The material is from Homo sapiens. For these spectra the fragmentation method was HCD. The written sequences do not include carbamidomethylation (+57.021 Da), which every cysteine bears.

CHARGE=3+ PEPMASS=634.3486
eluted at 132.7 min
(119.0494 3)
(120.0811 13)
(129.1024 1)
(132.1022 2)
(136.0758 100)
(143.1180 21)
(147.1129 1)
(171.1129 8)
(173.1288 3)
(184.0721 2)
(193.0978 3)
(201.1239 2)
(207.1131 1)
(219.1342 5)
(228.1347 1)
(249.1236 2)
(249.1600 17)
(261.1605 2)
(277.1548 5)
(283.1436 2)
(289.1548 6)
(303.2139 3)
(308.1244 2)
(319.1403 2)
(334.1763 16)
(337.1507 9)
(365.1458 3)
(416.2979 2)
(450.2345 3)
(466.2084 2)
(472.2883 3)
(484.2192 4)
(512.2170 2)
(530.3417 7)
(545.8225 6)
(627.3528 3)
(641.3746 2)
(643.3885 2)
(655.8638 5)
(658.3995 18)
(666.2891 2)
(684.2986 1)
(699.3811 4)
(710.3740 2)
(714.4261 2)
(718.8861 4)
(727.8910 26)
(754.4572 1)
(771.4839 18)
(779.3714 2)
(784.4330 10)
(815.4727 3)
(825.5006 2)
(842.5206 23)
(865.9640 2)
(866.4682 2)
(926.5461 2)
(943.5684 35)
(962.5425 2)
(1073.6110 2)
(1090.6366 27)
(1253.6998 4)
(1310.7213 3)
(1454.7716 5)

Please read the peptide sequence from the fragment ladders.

For precursor m/z 634.3486 and charge 3+: neutral mass 1900.024 Da.

y series, reading in from the C-terminus, initial value water plus a proton (19.018):
y1 147.1129: +128.0951 = K
y2 303.2139: +156.1010 = R
y3 416.2979: +113.0840 = L/I
y4 530.3417: +114.0438 = N
y5 658.3995: +128.0578 = Q
y6 771.4839: +113.0844 = L/I
y7 842.5206: +71.0367 = A
y8 943.5684: +101.0478 = T
y9 1090.6366: +147.0682 = F
y10 1253.6998: +163.0632 = Y
y11 1310.7213: +57.0215 = G
y13 1454.7716: +144.0503 = possibly G + S (order not shown)
Last y ion to whole peptide (MH+): 446.26 = residues left unassigned

Start at 1.007 (a proton) and follow the b series from the N-terminus:
b2 171.1129: +170.1056 = possibly A + V, or G + L/I (order not shown)
b3 334.1763: +163.0634 = Y

Between the cleavages of b 334.1763 and y 1454.7716, by the precursor mass: 113.09 = L/I

Result: [gap 170.1056]YL[gap 144.0503]GYFTALQNLRK, incomplete where a mass is shown. Any L could be I.

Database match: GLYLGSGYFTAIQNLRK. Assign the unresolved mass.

170.1056: GL, 170.106 by calculation
144.0503: GS, 144.053 by calculation
The peptide's calculated mass is 1900.021 Da.

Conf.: 99%
Ions assigned: y1 (147.1129), y2 (303.2139), y3 (416.2979), y4 (530.3417), y5 (658.3995), y6 (771.4839), y7 (842.5206), y8 (943.5684), y8(2+) (472.2883), y9 (1090.6366), y9(2+) (545.8225), y10 (1253.6998), y10(2+) (627.3528), y11 (1310.7213), y11(2+) (655.8638), y12(2+) (699.3811), y13 (1454.7716), y13(2+) (727.8910), y14(2+) (784.4330), y15(2+) (865.9640), b2 (171.1129), b3 (334.1763), y1-H2O (129.1024), y5-NH3 (641.3746), y6-NH3 (754.4572), y7-NH3 (825.5006), y8-NH3 (926.5461), y9-NH3 (1073.6110), y13-H2O(2+) (718.8861), a2 (143.1180), NL internal (228.1347), FT internal (249.1236), LY-CO internal (249.1600), LY internal (277.1548), SGY internal (308.1244), GSGY internal (365.1458), Imm-F (120.0811), Imm-Y (136.0758), y15(2+) isotope (866.4682)